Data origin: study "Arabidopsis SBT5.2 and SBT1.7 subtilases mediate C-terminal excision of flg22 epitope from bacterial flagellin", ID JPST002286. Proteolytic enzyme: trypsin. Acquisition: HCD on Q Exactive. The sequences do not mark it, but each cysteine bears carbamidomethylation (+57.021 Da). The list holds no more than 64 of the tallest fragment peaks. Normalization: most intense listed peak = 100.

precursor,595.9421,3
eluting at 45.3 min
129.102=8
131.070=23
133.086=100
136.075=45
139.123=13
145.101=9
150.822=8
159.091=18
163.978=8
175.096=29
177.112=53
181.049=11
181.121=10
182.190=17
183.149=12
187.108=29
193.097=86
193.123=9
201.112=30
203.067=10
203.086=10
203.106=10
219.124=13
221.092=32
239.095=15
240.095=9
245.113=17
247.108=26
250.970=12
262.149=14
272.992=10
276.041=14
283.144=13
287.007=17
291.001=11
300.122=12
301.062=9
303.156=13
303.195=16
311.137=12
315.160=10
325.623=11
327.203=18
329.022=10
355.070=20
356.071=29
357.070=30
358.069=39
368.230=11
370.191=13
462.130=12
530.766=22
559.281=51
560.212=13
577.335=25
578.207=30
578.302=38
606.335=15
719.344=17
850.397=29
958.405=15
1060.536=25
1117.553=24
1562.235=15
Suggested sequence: GYESTMGPIDESKESR
Estimated confidence: 50%
Alternative assignments: something else (50%)
Neutral mass: 1784.804 Da
Explained peaks:
129.102=8 [unassigned]
131.070=23 [unassigned]
133.086=100 [unassigned]
136.075=45 [Imm-Y]
139.123=13 [unassigned]
145.101=9 [unassigned]
150.822=8 [unassigned]
159.091=18 [unassigned]
163.978=8 [unassigned]
175.096=29 [unassigned]
177.112=53 [unassigned]
181.049=11 [unassigned]
181.121=10 [unassigned]
182.190=17 [unassigned]
183.149=12 [unassigned]
187.108=29 [unassigned]
193.097=86 [a2]
193.123=9 [unassigned]
201.112=30 [unassigned]
203.067=10 [unassigned]
203.086=10 [unassigned]
203.106=10 [unassigned]
219.124=13 [unassigned]
221.092=32 [b2]
239.095=15 [unassigned]
240.095=9 [unassigned]
245.113=17 [unassigned]
247.108=26 [unassigned]
250.970=12 [unassigned]
262.149=14 [y2]
272.992=10 [unassigned]
276.041=14 [unassigned]
283.144=13 [unassigned]
287.007=17 [unassigned]
291.001=11 [unassigned]
300.122=12 [unassigned]
301.062=9 [unassigned]
303.156=13 [unassigned]
303.195=16 [unassigned]
311.137=12 [unassigned]
315.160=10 [unassigned]
325.623=11 [unassigned]
327.203=18 [unassigned]
329.022=10 [unassigned]
355.070=20 [unassigned]
356.071=29 [unassigned]
357.070=30 [unassigned]
358.069=39 [unassigned]
368.230=11 [unassigned]
370.191=13 [unassigned]
462.130=12 [unassigned]
530.766=22 [y9(2+)]
559.281=51 [y10(2+)]
560.212=13 [unassigned]
577.335=25 [unassigned]
578.207=30 [unassigned]
578.302=38 [unassigned]
606.335=15 [unassigned]
719.344=17 [unassigned]
850.397=29 [y7]
958.405=15 [unassigned]
1060.536=25 [y9]
1117.553=24 [y10]
1562.235=15 [unassigned]